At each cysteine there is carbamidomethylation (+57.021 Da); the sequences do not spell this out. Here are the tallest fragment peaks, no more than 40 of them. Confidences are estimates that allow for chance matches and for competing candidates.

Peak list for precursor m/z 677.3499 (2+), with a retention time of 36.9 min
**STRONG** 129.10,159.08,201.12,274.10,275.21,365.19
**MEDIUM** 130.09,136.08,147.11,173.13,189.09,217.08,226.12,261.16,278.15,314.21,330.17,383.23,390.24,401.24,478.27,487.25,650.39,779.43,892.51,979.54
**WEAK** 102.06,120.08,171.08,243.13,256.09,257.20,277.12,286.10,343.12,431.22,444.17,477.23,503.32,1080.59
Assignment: TGDTSIEFIDKK [high]
PTMs: none; Calculated monoisotopic mass: 1352.6824 Da; Mass error: +2.1 ppm; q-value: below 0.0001
Explained peaks:
Imm-E: 102.06
Imm-F: 120.08
y1-H2O+: 129.10
y1-NH3+: 130.09
y1+: 147.11
b2+: 159.08
TS-H2O internal: 171.08
SI-CO internal: 173.13
TS internal: 189.09
SI internal: 201.12
DT internal: 217.08
IE internal: 243.13
b3-H2O+: 256.09
y2-H2O+: 257.20
FI internal: 261.16
b3+: 274.10
y2+: 275.21
EF internal: 277.12
SIE internal: 330.17
y3+: 390.24
TSIE internal: 431.22
b5-H2O+: 444.17
SIEF internal: 477.23
y4+: 503.32
y5+: 650.39
y6+: 779.43
y7+: 892.51
y8+: 979.54
y9+: 1080.59

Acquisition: Sample conditions: material: cell pellet. The peptides result from digestion with trypsin. Instrument of acquisition: Q Exactive.